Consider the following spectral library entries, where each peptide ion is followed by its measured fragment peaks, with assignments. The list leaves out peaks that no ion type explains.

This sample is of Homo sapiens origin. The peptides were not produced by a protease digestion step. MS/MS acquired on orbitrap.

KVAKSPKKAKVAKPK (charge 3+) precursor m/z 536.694
129.103 <100%> <y(1)-H2O>
130.087 <3%> <y(1)-NH3>
141.103 <3%> <b(3)-H2O^2>
147.113 <3%> <y(1)>
226.155 <22%> <y(2)-H2O>
244.166 <5%> <y(2)>
297.192 <3%> <b(6)-H2O^2>
328.235 <3%> <int. KKA>
354.251 <5%> <y(3)-H2O>
425.288 <4%> <b(8)-H2O^2>
496.324 <6%> <b(5)-H2O>
731.984 <2%> <y(14)-NH3^2>
739.480 <2%> <b(7)>
869.595 <2%> <y(8)>
1219.786 <3%> <b(12)-NH3>
1236.815 <4%> <b(12)>
1309.866 <3%> <y(12)>
1364.911 <4%> <b(13)>
1380.906 <18%> <y(13)>
1479.975 <18%> <y(14)>
1608.070 <43%> <prec>
P(correct): 0.99

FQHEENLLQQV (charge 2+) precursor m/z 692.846
101.071 <25%> <immonium Q>
102.055 <9%> <immonium E>
110.072 <14%> <immonium H>
118.087 <8%> <y(1)>
120.081 <26%> <immonium F>
228.134 <46%> <y(2)-H2O>
229.118 <35%> <y(2)-NH3>
242.150 <8%> <int. LQ>
246.145 <19%> <y(2)>
257.124 <13%> <int. QQ>
356.193 <16%> <y(3)-H2O>
357.176 <20%> <y(3)-NH3>
671.277 <11%> <b(5)>
785.319 <25%> <b(6)>
870.410 <26%> <a(7)>
881.380 <12%> <b(7)-NH3>
898.404 <100%> <b(7)>
983.488 <11%> <a(8)>
994.469 <13%> <b(8)-NH3>
1011.490 <60%> <b(8)>
1139.548 <29%> <b(9)>
P(correct): 0.99

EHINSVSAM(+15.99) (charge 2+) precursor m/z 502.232
72.081 <16%> <immonium V>
84.045 <11%> <immonium E-H2O>
86.097 <33%> <immonium L/I>
110.072 <16%> <immonium H>
166.053 <100%> <y(1)>
173.092 <21%> <y(2)-CH4SO>
237.090 <28%> <y(2)>
249.098 <10%> <b(2)-H2O>
267.108 <15%> <b(2)>
324.121 <13%> <y(3)>
380.192 <11%> <b(3)>
563.255 <12%> <b(5)-H2O>
581.267 <11%> <b(5)>
662.324 <12%> <b(6)-H2O>
680.334 <8%> <b(6)>
P(correct): 0.90

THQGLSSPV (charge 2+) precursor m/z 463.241
70.066 <68%> <immonium P>
72.081 <17%> <immonium V>
86.097 <27%> <immonium L/I>
110.072 <9%> <immonium H>
215.139 <100%> <y(2)>
239.114 <12%> <b(2)>
302.171 <7%> <y(3)>
367.172 <7%> <b(3)>
537.278 <14%> <b(5)>
693.331 <16%> <b(7)-H2O>
711.342 <10%> <b(7)>
P(correct): 0.99